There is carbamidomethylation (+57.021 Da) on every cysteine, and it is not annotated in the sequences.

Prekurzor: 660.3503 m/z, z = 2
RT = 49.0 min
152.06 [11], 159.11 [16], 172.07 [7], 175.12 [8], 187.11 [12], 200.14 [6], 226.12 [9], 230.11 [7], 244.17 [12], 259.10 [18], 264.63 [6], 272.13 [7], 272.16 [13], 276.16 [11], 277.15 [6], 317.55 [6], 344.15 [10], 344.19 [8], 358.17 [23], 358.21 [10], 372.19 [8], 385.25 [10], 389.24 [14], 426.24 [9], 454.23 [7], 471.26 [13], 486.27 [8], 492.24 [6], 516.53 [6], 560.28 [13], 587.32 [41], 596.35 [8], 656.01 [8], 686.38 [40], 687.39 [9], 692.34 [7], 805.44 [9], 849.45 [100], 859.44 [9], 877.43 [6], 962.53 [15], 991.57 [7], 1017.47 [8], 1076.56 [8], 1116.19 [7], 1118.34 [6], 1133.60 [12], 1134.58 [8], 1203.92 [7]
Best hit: VSGNIYVTQNPK (confidence 99%)
PTMs: none; Chemical formula: C58H94N16O19; Monoisotopic mass: 1318.6881 Da; Precursor error: -1.6 ppm; Share of listed intensity explained: 62%; Bond coverage: 9 of 11; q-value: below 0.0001; Organism: Aquifex aeolicus; Observed mass: 1318.686 Da; Order not fixed by the main ion series: V1-S2, P11-K12
What each peak is: 244.17 y2 | 358.21 y3 | 486.27 y4 | 587.32 y5 | 686.38 y6 | 849.45 y7 | 962.53 y8 | 1076.56 y9 | 1133.60 y10 | 187.11 b2 | 358.17 b4 | 471.26 b5 | 226.12 b3-H2O | 454.23 b5-NH3 | 159.11 a2 | 172.07 int(GN) | 230.11 int(TQ) | 259.10 int(SGN) | 277.15 int(IY) | 344.15 int(TQN) | 372.19 int(SGNI)

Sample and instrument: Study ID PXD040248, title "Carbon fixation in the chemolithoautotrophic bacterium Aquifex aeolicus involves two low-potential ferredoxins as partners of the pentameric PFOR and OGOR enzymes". The sample was taken from Aquifex aeolicus. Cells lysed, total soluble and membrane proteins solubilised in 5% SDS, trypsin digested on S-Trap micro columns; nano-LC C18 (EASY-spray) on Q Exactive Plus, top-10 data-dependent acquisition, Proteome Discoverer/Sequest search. Recorded for this sample: strain: VF5; material: cells; medium: SME mineral medium with thiosulfate under H2/CO2; time: late exponential phase; extract: total protein extract (5% SDS), S-Trap digestion. Protease used: trypsin. The technique used to fragment the peptides was HCD.